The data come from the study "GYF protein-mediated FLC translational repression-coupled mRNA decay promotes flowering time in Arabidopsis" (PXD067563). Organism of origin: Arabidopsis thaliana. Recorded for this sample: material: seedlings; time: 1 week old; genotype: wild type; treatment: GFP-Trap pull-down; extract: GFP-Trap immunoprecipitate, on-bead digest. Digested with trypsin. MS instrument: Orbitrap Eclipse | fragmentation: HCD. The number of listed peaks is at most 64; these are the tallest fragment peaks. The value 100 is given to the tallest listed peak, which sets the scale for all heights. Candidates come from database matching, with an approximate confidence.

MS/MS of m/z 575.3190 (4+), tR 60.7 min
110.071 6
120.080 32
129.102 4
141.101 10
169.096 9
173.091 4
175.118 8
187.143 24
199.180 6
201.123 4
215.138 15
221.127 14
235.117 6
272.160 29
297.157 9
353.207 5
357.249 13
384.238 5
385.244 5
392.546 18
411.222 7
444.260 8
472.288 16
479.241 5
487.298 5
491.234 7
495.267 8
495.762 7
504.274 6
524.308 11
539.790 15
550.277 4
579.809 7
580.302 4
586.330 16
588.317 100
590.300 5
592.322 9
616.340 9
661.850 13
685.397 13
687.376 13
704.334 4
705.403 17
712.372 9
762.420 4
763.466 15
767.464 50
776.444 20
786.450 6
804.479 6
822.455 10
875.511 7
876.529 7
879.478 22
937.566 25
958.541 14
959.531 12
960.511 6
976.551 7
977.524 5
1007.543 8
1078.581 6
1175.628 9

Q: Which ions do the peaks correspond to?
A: 175.118 (y1 +R); 472.288 (y4 +PSL); 586.330 (y5 +N); 685.397 (y6 +V); 822.455 (y7 +H); 879.478 (y8 +G); 1007.543 (y9 +Q); 504.274 (y9^2); 1078.581 (y10 +A); 539.790 (y10^2); 1175.628 (y11 +P); 588.317 (y11^2); 392.546 (y11^3); 661.850 (y12^2 +F); 712.372 (y13^2 +T); 169.096 (b2 +AP); 550.277 (b5 +PHF); 776.444 (b7 +LL); 875.511 (b8 +V); 976.551 (b9 +T); 495.267 (y9-H2O^2); 495.762 (y9-NH3^2); 579.809 (y11-NH3^2); 958.541 (b9-H2O); 141.101 (a2); 201.123 (int(VT)); 235.117 (int(PH)); 297.157 (int(PAQ)); 479.241 (int(PPHF)); 491.234 (int(PAQGH)); 590.300 (int(PAQGHV)); 592.322 (int(PPHFL)); 705.403 (int(PPHFLL)); 110.071 (immonium H); 120.080 (immonium F)

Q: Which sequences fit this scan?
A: APPHFLLVTFPAQGHVNPSLR
Estimated confidence: firm, 99%

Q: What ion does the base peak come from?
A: The peak at m/z 588.317 comes from y11^2, that is, the last 11 residues (PAQGHVNPSLR), charge 2+.

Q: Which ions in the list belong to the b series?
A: b2, b5, b7, b8 and b9.